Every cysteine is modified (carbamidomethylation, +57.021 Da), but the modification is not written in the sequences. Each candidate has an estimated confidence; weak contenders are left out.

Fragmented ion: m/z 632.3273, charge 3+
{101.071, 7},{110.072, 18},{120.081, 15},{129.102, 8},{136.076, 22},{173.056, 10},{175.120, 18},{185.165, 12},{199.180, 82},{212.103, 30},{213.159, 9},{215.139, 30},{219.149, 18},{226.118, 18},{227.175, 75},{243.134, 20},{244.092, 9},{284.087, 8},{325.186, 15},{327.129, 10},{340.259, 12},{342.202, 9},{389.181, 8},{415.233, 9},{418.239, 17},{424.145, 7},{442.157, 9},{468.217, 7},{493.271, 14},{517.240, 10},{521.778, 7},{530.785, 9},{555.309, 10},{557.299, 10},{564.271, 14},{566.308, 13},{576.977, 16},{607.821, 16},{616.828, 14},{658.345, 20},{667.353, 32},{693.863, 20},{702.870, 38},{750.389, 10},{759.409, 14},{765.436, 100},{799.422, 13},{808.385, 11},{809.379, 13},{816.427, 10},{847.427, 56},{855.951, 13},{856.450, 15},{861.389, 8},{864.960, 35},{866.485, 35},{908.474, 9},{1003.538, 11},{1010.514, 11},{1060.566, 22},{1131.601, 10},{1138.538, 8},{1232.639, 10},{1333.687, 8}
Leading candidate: FVSVVPQYQPSVSSAGSR, probability 90%
Molecular formula: C84H131N23O27 | Monoisotopic mass: 1893.9585 Da | Intensity explained: 16% | Bonds covered: 6 of 17 | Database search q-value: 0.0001 | Order not shown by the fragments: F1-Q7, Y8-Q9, S13-S17
Labelled peaks:
175.120 → y1
564.271 → y6
750.389 → y8
847.427 → y9
1138.538 → y11
1232.639 → b11
415.233 → b4-18
219.149 → a2
101.071 → Q immonium
120.081 → F immonium
136.076 → Y immonium

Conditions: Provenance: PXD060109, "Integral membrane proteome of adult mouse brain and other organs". The sample under study is from Mus musculus. Conditions of this sample: genotype: wild type; material: spleen; extract: integral membrane fraction (carbonate-extracted); time: adult. Cleavage enzyme: trypsin.